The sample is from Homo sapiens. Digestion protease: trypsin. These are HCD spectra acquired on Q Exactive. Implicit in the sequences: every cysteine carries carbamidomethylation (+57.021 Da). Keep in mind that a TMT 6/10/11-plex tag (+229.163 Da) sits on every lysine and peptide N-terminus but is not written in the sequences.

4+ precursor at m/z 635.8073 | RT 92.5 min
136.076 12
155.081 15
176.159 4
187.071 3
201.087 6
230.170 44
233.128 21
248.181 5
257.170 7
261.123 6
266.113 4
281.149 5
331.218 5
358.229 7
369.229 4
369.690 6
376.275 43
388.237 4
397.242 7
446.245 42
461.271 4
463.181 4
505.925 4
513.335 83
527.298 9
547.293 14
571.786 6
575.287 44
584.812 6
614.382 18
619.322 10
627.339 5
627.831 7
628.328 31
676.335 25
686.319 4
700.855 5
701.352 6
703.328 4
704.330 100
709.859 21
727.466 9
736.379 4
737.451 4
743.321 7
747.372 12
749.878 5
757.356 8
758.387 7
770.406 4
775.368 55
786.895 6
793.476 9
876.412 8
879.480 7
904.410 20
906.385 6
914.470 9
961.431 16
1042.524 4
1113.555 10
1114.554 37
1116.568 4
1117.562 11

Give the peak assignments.
376.275 y1 | 513.335 y2 | 257.170 y2 2+ | 614.382 y3 | 727.466 y4 | 331.218 b1 | 446.245 b2 | 575.287 b3 | 704.330 b4 | 775.368 b5 | 904.410 b6 | 961.431 b7 | 686.319 b4-H2O | 757.356 b5-H2O | 547.293 a3 | 676.335 a4 | 747.372 a5 | 876.412 a6 | 155.081 int. GP | 187.071 int. EG | 201.087 int. EA | 233.128 int. PY-CO | 261.123 int. PY | 463.181 int. PYSD | 136.076 Imm-Y | 230.170 intact tag

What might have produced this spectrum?
TDEEAEGPYSDNEM[+15.9949]LTHK (confidence 0.90)

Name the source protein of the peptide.
Receptor expression-enhancing protein 3 (REEP3, Q6NUK4), residues 201 to 218.